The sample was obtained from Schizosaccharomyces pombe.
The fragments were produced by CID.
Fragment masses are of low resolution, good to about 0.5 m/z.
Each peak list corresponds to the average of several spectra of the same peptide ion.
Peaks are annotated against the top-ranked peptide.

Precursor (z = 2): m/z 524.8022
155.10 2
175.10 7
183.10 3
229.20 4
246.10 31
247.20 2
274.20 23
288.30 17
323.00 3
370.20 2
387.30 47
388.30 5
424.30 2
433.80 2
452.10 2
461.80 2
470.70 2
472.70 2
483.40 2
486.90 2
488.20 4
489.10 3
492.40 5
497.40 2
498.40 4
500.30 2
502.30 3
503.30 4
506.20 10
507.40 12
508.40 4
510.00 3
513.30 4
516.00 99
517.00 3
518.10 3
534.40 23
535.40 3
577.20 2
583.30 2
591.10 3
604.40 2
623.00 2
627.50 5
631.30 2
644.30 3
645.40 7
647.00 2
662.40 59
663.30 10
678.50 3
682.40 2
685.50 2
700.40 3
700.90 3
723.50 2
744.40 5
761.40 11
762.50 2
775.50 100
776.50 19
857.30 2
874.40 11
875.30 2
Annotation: {"y6+": 775.50, "p-H2O++": 516.00, "y5+": 662.40, "y3+": 387.30, "a2+": 246.10, "b2+": 274.20, "y4+": 534.40, "y6+ isotope": 776.50, "y2+": 288.30, "b7+": 874.40, "b6+": 761.40, "y5+ isotope": 663.30, "y1+": 175.10, "b6-NH3+": 744.40, "y4+ isotope": 535.40, "b5-H2O+": 644.30, "b7+ isotope": 875.30, "b6+ isotope": 762.50}
Ranked matches:
1. C(cam)LLQFVIR, confident, 99%
Mods: carbamidomethylation on C1
Formula: C48H81N13O11S
Calculated mass: 1047.5899 Da
Protein: Protein sey1 (sey1, Q9UTE0)
Location: 161-168
Residues the ladder does not order: C1-L2